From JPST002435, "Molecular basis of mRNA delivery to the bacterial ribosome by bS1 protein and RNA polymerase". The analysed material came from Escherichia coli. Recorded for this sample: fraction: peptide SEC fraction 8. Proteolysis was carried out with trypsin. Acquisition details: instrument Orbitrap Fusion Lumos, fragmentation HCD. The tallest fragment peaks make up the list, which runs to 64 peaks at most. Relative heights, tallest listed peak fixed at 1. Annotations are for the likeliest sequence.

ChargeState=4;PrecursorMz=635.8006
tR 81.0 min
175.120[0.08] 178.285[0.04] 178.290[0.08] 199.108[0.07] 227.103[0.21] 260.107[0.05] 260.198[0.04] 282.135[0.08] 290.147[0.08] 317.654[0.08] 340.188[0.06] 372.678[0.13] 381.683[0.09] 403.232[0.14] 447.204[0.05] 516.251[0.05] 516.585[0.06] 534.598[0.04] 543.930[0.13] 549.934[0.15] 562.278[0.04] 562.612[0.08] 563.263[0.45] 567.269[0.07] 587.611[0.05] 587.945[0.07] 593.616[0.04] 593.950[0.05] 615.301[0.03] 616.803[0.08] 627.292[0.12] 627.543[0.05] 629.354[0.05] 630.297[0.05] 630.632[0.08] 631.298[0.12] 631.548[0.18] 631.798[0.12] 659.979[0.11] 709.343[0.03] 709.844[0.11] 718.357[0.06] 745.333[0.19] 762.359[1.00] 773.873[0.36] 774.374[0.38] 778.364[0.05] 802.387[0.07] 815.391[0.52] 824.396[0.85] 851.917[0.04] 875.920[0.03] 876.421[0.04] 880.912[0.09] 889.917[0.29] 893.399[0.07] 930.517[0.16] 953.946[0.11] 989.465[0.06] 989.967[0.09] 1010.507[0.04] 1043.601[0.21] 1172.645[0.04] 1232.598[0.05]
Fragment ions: 175.120 -> y1 +R, 290.147 -> y2 +D, 403.232 -> y3 +I, 563.263 -> y4 +C[+57.0215], 282.135 -> y4++, 317.654 -> y5++ +A, 762.359 -> y6 +Q, 381.683 -> y6++, 893.399 -> y7 +M, 447.204 -> y7++, 615.301 -> b5, 778.364 -> b6 +Y, 567.269 -> b9++ +FAH, 1232.598 -> b10 +V, 616.803 -> b10++, 709.844 -> b11++ +W, 773.873 -> b12++ +Q, 516.251 -> b12+++, 824.396 -> b13++ +T, 549.934 -> b13+++, 889.917 -> b14++ +M, 593.616 -> b14+++, 953.946 -> b15++ +Q, 989.465 -> b16++ +A, 659.979 -> b16+++, 745.333 -> y6-NH3, 372.678 -> y6-H2O++, 815.391 -> b13-H2O++, 880.912 -> b14-H2O++, 631.298 -> precursor-H2O++++, 631.548 -> precursor-NH3++++, 260.107 -> int. MQ, 516.585 -> b12+++ iso1, 593.950 -> b14+++ iso1, 631.798 -> precursor-NH3++++ iso1, 774.374 -> b12++ iso1, 989.967 -> b16++ iso1
Possible peptides:
1. KEIDEYFAHVWQTMQAC[+57.0215]IDR	confident
Chemical formula: C112H166N30O34S2 | Monoisotopic mass: 2539.1624 Da | Error: +4.3 ppm | Bond coverage: 13 of 19 | Measured neutral mass: 2539.173 Da